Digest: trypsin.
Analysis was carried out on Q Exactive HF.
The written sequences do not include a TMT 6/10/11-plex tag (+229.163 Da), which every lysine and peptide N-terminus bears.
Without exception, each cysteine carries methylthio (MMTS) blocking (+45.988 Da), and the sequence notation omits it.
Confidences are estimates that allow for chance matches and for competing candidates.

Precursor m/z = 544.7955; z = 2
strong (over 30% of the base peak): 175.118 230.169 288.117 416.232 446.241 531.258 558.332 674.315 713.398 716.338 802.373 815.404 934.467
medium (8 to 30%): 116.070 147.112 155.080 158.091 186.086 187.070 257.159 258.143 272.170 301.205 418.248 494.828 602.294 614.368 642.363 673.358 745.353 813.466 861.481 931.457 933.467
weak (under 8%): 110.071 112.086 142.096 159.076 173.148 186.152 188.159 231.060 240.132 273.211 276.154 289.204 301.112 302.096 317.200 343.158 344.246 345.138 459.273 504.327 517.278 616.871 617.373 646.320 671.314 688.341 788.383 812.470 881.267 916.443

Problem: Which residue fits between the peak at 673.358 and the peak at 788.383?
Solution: The gap amounts to 115.025; the matching residue is aspartate (D) at residue mass 115.027.

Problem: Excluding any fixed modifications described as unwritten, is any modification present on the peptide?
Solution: Negative.

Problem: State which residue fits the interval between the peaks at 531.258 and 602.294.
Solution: The residue mass of alanine (A) is 71.037, which matches the gap of 71.036.

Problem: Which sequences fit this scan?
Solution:
1) ADDANVVR | 0.99

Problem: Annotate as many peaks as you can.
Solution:
R-NH3 immonium	112.086
y(1)-NH3	158.091
y(1)	175.118
cleaved tag	230.169
y(2)-NH3	257.159
a(1)	273.211
int DAN	301.112
b(1)	301.205
int DDA	302.096
b(2)	416.232
b(3)	531.258
y(5)	558.332
b(4)	602.294
y(6)	673.358
a(5)	688.341
b(5)	716.338
y(7)	788.383
b(6)	815.404

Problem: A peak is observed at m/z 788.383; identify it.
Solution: The ion y(7) gives the peak at m/z 788.383; it corresponds to the last 7 residues (DDANVVR), charge 1+.

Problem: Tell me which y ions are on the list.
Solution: y1, y5, y6 and y7.

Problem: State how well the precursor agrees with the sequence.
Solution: We calculate m/z 544.7985, so the error is -5.5 ppm.